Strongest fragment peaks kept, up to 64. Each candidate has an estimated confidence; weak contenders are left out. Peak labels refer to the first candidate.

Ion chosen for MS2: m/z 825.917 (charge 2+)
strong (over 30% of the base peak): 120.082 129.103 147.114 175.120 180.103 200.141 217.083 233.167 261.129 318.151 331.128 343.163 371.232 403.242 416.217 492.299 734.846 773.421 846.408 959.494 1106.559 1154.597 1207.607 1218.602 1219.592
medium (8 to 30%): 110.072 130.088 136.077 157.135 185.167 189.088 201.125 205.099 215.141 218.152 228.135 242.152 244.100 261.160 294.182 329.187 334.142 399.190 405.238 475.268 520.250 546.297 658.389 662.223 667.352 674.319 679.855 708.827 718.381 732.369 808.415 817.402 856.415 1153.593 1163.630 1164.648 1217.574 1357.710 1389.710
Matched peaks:
y1 +K	147.114
y2 +A	218.152
y5 +DNV	546.297
y8 +NAD	846.408
y9 +L	959.494
y10 +F	1106.559
y11 +T	1207.607
b2 +SE	217.083
b3 +N	331.128
y1-H2O	129.103
y1-NH3	130.088
y2-H2O	200.141
y2-NH3	201.125
b6-H2O	674.319
a2	189.088
parent-NH3²⁺	817.402
NIT internal	329.187
immonium F	120.082
Proposed sequence: SENITFLNADDNVAK
P(correct): 0.99
PTMs: none
Chemical formula: C70H111N19O27
Share of listed intensity explained: 36%
Backbone bonds with an ion: 9 of 14
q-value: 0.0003
Residues the ladder does not order: S1-E2, N8-D10, D11-V13

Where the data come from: Peptides were generated by digestion with trypsin. Fragmentation by HCD; spectra measured on Orbitrap Fusion.